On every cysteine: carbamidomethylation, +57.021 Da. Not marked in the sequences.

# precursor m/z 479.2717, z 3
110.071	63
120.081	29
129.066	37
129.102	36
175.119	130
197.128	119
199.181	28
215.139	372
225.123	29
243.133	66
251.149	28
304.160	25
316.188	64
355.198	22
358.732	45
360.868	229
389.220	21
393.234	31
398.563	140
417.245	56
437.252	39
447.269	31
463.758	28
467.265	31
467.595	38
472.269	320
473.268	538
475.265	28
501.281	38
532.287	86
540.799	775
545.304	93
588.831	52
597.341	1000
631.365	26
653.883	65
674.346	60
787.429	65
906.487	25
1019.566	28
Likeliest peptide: EILHRIEQLER (prob. 0.99)
Chemical formula: C62H106N20O19
Theoretical neutral mass: 1434.7943 Da
Backbone bonds with an ion: 10 of 10
Precursor neutral mass: 1434.793 Da
Ion assignments: {"y1": 175.12, "y2": 304.16, "y3": 417.25, "y4": 545.30, "y5": 674.35, "y6": 787.43, "y7^2+": 472.27, "y8^2+": 540.80, "y8^3+": 360.87, "y9^2+": 597.34, "y9^3+": 398.56, "y10^2+": 653.88, "b2": 243.13, "b8": 1019.57, "y7-17^2+": 463.76, "y8-17^2+": 532.29, "y9-17^2+": 588.83, "b2-18": 225.12, "b4-18": 475.27, "b5-18": 631.37, "b5-18^2+": 316.19, "b7-18^2+": 437.25, "b8-18^2+": 501.28, "a2": 215.14, "p-18^3+": 473.27, "LH internal": 251.15, "imm. H": 110.07}

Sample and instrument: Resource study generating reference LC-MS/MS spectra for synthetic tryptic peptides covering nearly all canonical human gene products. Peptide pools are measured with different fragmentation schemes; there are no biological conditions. Fragmented using HCD. Material: synthetic peptides.